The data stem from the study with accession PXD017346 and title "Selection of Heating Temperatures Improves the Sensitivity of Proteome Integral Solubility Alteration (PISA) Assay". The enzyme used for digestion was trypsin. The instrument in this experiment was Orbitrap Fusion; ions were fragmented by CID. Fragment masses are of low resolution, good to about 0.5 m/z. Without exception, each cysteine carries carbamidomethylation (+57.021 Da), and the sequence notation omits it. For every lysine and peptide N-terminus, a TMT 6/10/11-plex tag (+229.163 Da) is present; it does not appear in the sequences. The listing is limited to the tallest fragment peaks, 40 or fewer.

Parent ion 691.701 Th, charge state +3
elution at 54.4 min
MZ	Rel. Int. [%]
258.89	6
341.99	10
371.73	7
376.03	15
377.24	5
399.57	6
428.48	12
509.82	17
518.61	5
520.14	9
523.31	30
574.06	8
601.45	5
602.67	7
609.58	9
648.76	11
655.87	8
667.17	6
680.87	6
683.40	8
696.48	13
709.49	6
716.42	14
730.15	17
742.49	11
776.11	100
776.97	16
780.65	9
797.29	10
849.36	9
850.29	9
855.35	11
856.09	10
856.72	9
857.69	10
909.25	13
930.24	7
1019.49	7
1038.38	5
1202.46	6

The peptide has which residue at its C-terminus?
Lysine (K).

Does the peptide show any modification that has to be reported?
None to report.

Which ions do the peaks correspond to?
376.03  y1+
523.31  y2+
683.40  y3+
797.29  y4+
609.58  y7++
742.49  b4+
371.73  b4++
855.35  b5+
509.82  b6++
574.06  b7++
776.11  b10++
849.36  b11++
909.25  y5-NH3+
1038.38  y6-NH3+

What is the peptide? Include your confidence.
IWNVIYEENCFK - firm

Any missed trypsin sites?
No site was missed.

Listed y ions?
y1, y2, y3, y4 and y7.

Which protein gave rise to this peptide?
ERO1-like protein alpha (ERO1A, Q96HE7), residues 199 to 210.

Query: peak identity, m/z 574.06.
You are looking at b7++ at m/z 574.06, which corresponds to the first 7 residues (IWNVIYE), charge 2+.